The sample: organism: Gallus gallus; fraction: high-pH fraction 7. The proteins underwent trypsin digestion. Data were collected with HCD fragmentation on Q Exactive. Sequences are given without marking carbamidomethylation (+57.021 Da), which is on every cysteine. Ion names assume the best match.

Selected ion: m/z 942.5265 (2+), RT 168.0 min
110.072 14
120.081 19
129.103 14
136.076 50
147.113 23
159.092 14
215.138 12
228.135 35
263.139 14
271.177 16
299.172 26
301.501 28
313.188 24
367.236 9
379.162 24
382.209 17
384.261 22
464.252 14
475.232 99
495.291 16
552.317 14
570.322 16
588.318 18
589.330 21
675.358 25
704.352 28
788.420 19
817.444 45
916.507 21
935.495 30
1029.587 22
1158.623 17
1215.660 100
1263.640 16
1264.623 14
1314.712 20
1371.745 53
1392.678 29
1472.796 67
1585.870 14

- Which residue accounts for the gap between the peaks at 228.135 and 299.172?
  The residue mass of alanine (A) is 71.037, which matches the gap of 71.037.

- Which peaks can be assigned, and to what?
  147.113 (y1); 589.330 (y5); 704.352 (y6); 817.444 (y7); 916.507 (y8); 1029.587 (y9); 1158.623 (y10); 1215.660 (y11); 1314.712 (y12); 1371.745 (y13); 1472.796 (y14); 1585.870 (y15); 228.135 (b3); 299.172 (b4); 570.322 (b7); 495.291 (b6-18); 552.317 (b7-18); 129.103 (a2); 271.177 (a4); 215.138 (LT internal); 313.188 (GAAL internal)

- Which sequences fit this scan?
  1. VGAALTGVGELVLDNNTIK (secure)

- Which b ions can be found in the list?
  b3, b4 and b7.

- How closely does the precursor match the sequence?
  Referenced to the computed m/z of 942.5255, the error is +1.1 ppm.

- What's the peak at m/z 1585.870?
  It is y15 at m/z 1585.870: the last 15 residues (LTGVGELVLDNNTIK), charge 1+.